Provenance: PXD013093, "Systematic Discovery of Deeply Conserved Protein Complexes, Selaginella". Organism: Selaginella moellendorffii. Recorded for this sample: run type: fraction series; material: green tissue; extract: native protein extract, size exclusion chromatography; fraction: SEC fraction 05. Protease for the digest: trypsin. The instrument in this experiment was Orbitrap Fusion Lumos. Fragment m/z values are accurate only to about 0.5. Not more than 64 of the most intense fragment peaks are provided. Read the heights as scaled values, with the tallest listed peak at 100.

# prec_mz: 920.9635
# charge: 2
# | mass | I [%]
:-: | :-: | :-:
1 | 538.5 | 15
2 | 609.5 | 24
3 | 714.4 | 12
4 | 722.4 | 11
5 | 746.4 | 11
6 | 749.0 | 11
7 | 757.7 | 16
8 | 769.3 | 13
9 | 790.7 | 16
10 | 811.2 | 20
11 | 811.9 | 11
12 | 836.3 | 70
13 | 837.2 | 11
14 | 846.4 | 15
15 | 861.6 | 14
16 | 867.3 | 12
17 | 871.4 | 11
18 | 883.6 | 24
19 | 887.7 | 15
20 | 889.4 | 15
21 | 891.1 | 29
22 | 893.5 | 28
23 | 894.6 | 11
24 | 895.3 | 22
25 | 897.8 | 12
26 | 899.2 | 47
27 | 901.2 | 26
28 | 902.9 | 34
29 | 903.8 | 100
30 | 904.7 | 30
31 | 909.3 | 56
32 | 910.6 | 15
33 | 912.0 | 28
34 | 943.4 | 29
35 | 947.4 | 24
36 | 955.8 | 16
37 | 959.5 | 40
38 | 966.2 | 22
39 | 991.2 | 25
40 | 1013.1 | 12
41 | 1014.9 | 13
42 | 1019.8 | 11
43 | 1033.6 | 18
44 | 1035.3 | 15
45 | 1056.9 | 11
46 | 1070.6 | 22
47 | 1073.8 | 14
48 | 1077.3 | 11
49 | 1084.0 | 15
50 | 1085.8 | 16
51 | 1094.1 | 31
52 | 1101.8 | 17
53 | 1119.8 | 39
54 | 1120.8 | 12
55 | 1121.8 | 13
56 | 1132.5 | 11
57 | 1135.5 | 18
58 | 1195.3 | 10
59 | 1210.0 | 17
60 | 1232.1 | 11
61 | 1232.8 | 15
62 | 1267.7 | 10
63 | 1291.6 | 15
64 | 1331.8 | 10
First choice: GLPLEVISEFFAM(+15.99)TDR [0.99]
Formula: C83H129N19O26S
Calculated monoisotopic mass: 1839.9077 Da
Mass error: +2.6 ppm
Bonds covered: 6 of 15
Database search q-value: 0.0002
Residues the ladder does not order: G1-L2, P3-E5, V6-I7, S8-E9, F11-A12, M13-R16
Identified fragments: 538.5 (y4) | 609.5 (y5 or b6) | 836.3 (y14++) | 903.8 (y7) | 904.7 (y7 isotope) | 1085.8 (b10) | 1119.8 (y9) | 1120.8 (y9 isotope) | 1232.8 (y10 or b11) | 1331.8 (y11)